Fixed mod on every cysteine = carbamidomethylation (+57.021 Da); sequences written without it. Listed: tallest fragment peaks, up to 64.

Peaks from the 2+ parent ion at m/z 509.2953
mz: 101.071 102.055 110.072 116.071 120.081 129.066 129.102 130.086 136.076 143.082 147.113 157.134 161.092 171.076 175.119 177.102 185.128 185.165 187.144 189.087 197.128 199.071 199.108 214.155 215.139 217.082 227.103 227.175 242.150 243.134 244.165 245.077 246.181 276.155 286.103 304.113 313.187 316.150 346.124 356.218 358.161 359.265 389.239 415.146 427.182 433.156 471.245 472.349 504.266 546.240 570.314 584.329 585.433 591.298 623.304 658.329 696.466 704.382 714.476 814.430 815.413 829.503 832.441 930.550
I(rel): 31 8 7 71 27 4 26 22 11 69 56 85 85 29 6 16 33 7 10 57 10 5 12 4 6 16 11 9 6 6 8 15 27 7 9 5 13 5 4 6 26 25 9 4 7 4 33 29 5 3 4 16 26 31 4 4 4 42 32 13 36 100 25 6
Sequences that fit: {"STDEILLVK": "99%"}
PTMs: none
Formula: C45H80N10O16
Monoisotopic mass: 1016.5754 Da
Precursor mass error: +0.7 ppm
Intensity explained: 47%
Cleavages seen: 8 of 8
Neutral mass: 1016.576 Da
Peak labels:
* 102.055 = imm. E
* 129.102 = y1-H2O
* 130.086 = y1-NH3
* 147.113 = y1
* 161.092 = a2
* 171.076 = b2-H2O
* 189.087 = b2
* 246.181 = y2
* 286.103 = b3-H2O
* 304.113 = b3
* 346.124 = TDE internal
* 356.218 = EIL internal
* 358.161 = DEI internal
* 359.265 = y3
* 415.146 = b4-H2O
* 433.156 = b4
* 471.245 = DEIL internal
* 472.349 = y4
* 546.240 = b5
* 585.433 = y5
* 696.466 = y6-H2O
* 714.476 = y6
* 829.503 = y7
* 930.550 = y8

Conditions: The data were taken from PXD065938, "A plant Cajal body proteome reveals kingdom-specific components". Species sampled: Nicotiana benthamiana. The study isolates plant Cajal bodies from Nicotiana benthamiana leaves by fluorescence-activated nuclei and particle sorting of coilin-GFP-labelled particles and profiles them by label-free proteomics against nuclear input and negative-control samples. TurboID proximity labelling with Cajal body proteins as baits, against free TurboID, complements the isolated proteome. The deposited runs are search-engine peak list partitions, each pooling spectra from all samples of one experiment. The sample: material: leaf; extract: streptavidin-enriched biotinylated proteins; treatment: biotin labelling; method: Q Exactive HF, top7; pooled peak list. Proteins were digested with trypsin. Fragment m/z values are singly charged equivalents where a charge could be assigned, and as recorded otherwise.